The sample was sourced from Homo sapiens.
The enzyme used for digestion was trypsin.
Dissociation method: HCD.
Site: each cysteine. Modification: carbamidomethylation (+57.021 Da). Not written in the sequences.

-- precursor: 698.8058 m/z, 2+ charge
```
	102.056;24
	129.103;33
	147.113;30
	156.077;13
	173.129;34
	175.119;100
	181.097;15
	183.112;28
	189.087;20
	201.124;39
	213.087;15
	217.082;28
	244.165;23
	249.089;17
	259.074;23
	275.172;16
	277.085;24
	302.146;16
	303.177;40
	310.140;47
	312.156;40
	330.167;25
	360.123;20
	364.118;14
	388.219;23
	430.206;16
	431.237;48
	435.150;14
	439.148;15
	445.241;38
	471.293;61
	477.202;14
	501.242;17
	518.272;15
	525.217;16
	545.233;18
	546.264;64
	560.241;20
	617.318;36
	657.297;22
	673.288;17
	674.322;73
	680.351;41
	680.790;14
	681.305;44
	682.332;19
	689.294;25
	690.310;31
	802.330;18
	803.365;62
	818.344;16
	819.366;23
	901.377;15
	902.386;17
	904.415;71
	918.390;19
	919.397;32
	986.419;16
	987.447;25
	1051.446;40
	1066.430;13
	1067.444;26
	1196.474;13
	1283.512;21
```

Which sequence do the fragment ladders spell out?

With m/z 698.8058 and charge 2+, the precursor has a neutral mass of 1395.597 Da.

The y ladder begins at 19.018 (water plus a proton) and is read from the C-terminus:
y1 175.119: +156.101 = R
y2 303.177: +128.058 = Q
y3 431.237: +128.060 = Q
y4 546.264: +115.027 = D
y5 674.322: +128.058 = Q
y6 803.365: +129.043 = E
y7 904.415: +101.050 = T
y8 1067.444: +163.029 = M(+31.99)
y10 1283.512: +216.068 = a gap that could be D + T, or E + S
Gap between the last y ion and the whole peptide (MH+): 113.09 = L/I

Start at 1.007 (a proton) and follow the b series from the N-terminus:
b2 201.124: +200.117 = a gap that could be L/I + S, or T + V
b3 330.167: +129.043 = E

Joining the ladders at b 201.124 and y 1283.512: 87.02 = S

Peptide match LSEM(+31.99)TEQDQQR; calc. mass 1395.594 Da. The steps do not tell L from I, so the letters chosen there are not shown by the ladders.

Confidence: 90%
Ions assigned: immonium E at 102.056, a2+ at 173.129, y1+ at 175.119, b2-H2O+ at 183.112, b2+ at 201.124, y2+ at 303.177, b3-H2O+ at 312.156, b3+ at 330.167, y3+ at 431.237, y8-H2O++ at 525.217, y4+ at 546.264, y5-NH3+ at 657.297, y5+ at 674.322, y6+ at 803.365, y7+ at 904.415, y8+ at 1067.444, y10+ at 1283.512